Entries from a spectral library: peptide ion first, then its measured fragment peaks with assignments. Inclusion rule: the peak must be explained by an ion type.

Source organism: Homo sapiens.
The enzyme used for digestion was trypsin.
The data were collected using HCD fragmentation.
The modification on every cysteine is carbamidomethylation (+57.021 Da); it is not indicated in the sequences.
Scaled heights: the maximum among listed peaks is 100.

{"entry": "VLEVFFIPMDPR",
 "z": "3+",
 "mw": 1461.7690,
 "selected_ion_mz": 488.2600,
 "x": [120.081,175.120,185.165,201.124,213.161,219.150,229.119,243.134,247.144,255.146,267.149,272.173,295.145,308.151,342.204,344.128,376.190,394.215,441.273,518.239,523.255,560.348,588.343,615.294,735.410],
 "intensity": [15,9,5,2,4,2,3,4,5,4,3,100,5,6,9,15,4,6,5,3,3,2,5,34,2],
 "annotation": ["immonium F","y1","a2","internal EV-CO","b2","internal VF-CO","internal EV","internal LE","internal VF","y2-NH3","internal FF-CO","y2","internal FF","y5^2","b3","internal PMD","internal EVF","internal VFF","b4","y4","internal EVFF","a5","b5","y5","b6"]}
Confidence: 0.90

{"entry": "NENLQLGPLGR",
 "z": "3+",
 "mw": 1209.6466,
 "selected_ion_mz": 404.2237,
 "x": [127.087,155.082,175.120,200.141,216.099,221.643,226.083,228.135,232.141,242.151,244.094,345.225,356.195,358.137,442.279,443.225,471.222,499.300,582.255,599.278,612.385,723.419],
 "intensity": [11,9,16,9,7,39,7,8,22,7,42,38,7,40,90,11,48,100,13,14,35,4],
 "annotation": ["internal GP-CO","internal GP","y1","internal NL-CO","a2","y4^2","b2-H2O","internal NL","y2","internal LQ","b2","y3","internal NLQ","b3","y4","a4","b4","y5","b5-NH3","b5","y6","y7-NH3"]}
Confidence: 0.99